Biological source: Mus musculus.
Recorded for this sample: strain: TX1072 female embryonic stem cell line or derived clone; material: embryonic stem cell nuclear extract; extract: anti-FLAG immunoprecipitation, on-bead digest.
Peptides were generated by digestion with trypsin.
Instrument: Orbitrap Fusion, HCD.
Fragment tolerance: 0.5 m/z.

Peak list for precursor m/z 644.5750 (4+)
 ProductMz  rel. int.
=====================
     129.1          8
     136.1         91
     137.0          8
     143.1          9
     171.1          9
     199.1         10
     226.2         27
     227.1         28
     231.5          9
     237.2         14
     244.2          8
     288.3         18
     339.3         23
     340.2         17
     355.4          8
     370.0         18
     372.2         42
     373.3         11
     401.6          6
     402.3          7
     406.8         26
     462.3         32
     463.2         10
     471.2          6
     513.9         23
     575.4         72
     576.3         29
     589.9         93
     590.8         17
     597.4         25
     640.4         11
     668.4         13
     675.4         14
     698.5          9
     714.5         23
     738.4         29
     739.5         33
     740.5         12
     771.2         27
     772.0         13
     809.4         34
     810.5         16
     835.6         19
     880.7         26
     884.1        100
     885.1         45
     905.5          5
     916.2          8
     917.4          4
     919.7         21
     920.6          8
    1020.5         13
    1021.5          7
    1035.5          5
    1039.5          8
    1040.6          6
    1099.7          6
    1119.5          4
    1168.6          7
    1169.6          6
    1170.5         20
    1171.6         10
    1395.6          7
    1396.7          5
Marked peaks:
- y1-H2O, 129.1
- imm. Y, 136.1
- b2, 237.2
- b5^2+, 288.3
- b6^2+, 370.0
- y3, 372.2
- y3 13C, 373.3
- b4, 462.3
- b4 13C, 463.2
- b5, 575.4
- b5 13C, 576.3
- y15^3+, 589.9
- y5, 597.4
- y6, 668.4
- y12^2+, 714.5
- b6, 738.4
- y7, 739.5
- y7 13C, 740.5
- y13^2+, 771.2
- b7, 809.4
- b7 13C, 810.5
- y14^2+, 835.6
- y15^2+, 884.1
- y16^2+, 919.7
- b9, 1035.5
- y9, 1039.5
- y9 13C, 1040.6
- y10, 1168.6
- y10 13C, 1169.6
- y20^2+, 1170.5
Putative peptide: HVPQLYAPELMQEYHAAPQPQK
Assignment confidence: high
Error: +0.8 ppm
Intensity explained: 66%
Backbone bonds with an ion: 14 of 21
Species: Mus musculus
Measured neutral mass: 2574.271 Da